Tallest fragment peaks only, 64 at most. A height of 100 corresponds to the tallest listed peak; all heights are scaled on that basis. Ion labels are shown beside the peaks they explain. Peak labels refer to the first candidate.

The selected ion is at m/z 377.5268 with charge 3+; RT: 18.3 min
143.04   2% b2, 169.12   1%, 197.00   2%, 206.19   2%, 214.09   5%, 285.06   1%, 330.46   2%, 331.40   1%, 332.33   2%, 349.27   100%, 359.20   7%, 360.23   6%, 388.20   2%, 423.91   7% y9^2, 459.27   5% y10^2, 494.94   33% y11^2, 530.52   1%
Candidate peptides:
1. AAAAAADGSGGRR, confident, 99%
PTMs: none; Formula: C43H75N19O17; Precursor error: -0.2 ppm; Explained intensity: 26%; Neutral mass: 1129.559 Da; Order not shown by the fragments: A5-R13

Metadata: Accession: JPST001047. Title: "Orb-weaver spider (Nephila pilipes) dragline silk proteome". Sample source (organism): Nephila pilipes. Recorded for this sample: material: dragline silk. The protease here was trypsin. Instrument | LTQ Orbitrap. Expect fragment mass errors of up to 0.5 m/z.